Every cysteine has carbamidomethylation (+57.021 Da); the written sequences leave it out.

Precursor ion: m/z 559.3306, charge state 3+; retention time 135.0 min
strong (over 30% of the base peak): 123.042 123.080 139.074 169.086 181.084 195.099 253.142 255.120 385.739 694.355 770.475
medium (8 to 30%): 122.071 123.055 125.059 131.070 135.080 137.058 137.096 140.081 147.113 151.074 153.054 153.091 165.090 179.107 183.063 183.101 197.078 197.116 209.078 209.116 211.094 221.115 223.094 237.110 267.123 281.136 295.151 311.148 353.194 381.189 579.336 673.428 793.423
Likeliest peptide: VDVPPWVLPTAAVALK (strong, 90%)
Modified residues: none; Elemental formula: C81H130N18O20; Mass error: -0.5 ppm; Backbone bonds with an ion: 5 of 15; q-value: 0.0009; Residues the ladder does not order: V1-W6, T10-L15
Fragment annotation: {"y1": 147.11, "y8++": 385.74, "y7": 673.43, "b6": 694.36, "y8": 770.48, "b7": 793.42}

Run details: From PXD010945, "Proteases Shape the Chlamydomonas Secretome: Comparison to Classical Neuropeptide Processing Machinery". This sample is of Chlamydomonas reinhardtii origin. Recorded for this sample: material: soluble secretome of mating gametes; extract: SDS-PAGE gel slice, tryptic digest. The proteins underwent trypsin digestion. Data were collected on Orbitrap Fusion.